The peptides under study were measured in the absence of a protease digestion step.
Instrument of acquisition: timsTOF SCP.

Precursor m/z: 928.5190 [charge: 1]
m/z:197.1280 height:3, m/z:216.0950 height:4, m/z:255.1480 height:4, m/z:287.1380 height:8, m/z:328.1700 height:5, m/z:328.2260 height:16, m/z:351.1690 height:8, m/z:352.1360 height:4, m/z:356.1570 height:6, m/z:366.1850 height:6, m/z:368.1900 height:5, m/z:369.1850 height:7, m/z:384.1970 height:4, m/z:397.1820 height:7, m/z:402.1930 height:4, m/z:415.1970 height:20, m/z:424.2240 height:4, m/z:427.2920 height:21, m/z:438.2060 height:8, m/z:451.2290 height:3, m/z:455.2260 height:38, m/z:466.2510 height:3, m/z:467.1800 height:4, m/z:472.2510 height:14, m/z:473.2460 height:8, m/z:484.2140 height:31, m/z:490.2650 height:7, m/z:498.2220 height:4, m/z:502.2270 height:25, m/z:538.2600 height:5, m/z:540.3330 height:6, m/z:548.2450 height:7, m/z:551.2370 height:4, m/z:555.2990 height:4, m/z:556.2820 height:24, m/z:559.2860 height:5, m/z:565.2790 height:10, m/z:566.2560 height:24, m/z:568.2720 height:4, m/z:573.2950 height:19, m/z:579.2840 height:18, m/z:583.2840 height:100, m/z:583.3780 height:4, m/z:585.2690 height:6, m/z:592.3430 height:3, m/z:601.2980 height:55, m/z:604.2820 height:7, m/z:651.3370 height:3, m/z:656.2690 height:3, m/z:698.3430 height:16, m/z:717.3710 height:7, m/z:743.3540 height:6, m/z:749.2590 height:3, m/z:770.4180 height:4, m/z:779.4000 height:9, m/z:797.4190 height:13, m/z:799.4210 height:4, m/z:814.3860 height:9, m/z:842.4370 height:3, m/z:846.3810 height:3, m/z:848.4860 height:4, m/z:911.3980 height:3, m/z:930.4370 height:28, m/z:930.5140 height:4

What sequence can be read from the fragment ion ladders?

For the precursor at m/z 928.5190 in charge state 1+, the neutral mass is 927.512 Da.

b ladder, read from the N-terminal end, beginning with a proton (1.007):
b2 216.0950: +215.0877 = maybe N + T, or Q + S; order not shown
b3 287.1380: +71.0430 = A
b4 415.1970: +128.0590 = Q
b5 502.2270: +87.0300 = S
b6 601.2980: +99.0710 = V
b7 698.3430: +97.0450 = P
b8 797.4190: +99.0760 = V
What is left from the last b ion to MH+ less water: 113.09 = L/I

Result: <215.0877>AQSVPVL, incomplete where a mass is shown. Mass does not tell L from I, so L stands for either.

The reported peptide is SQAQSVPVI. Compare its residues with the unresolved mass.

215.0877: SQ, 215.091 by calculation
Total: 927.503 Da calculated, 927.512 Da from the precursor.

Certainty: secure, 99%
Annotated peaks:
583.2840	b6-H2O
601.2980	b6
484.2140	b5-H2O
502.2270	b5
427.2920	y4
415.1970	b4
573.2950	a6
698.3430	b7
328.2260	y3
797.4190	b8
779.4000	b8-H2O
287.1380	b3
397.1820	b4-H2O
216.0950	b2
197.1280	internal VP